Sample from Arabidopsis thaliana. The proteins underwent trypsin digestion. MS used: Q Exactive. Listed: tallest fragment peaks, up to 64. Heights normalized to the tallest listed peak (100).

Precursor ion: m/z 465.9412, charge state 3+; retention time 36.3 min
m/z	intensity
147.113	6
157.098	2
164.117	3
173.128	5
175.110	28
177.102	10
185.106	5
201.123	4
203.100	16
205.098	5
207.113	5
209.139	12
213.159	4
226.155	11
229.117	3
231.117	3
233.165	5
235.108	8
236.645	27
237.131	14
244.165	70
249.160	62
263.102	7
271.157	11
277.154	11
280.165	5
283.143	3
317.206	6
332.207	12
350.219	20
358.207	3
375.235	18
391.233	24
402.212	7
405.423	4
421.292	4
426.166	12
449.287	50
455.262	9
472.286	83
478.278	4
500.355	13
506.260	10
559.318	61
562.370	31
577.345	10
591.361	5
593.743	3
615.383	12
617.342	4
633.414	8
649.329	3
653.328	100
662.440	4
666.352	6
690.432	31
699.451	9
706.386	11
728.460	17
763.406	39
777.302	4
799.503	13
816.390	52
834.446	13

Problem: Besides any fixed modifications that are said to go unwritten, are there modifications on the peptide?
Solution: No, nothing to report.

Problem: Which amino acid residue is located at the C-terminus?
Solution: R = arginine.

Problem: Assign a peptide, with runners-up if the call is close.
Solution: HVLVLAGFSPSLR [near certain, 99%]

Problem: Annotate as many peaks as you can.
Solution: 173.128 [int SL-CO]; 177.102 [int GF-CO]; 201.123 [int SL]; 205.098 [int GF]; 207.113 [int FS-CO]; 209.139 [a2]; 213.159 [int VL]; 235.108 [int FS]; 236.645 [y4²⁺]; 237.131 [b2]; 271.157 [y5-H2O²⁺]; 280.165 [y5²⁺]; 317.206 [b6²⁺]; 332.207 [b3-H2O]; 350.219 [b3]; 358.207 [y3-NH3]; 375.235 [y3]; 421.292 [a4]; 449.287 [b4]; 455.262 [y4-NH3]; 472.286 [y4]; 559.318 [y5]; 562.370 [b5]; 633.414 [b6]; 690.432 [b7]; 706.386 [y6]; 763.406 [y7]; 834.446 [y8]
Probable second peptide in the scan: LYFDFPK (2+), giving 147.113 [y1]; 244.165 [y2]; 277.154 [b2]; 391.233 [y3]; 506.260 [y4]; 653.328 [y5]; 816.390 [y6]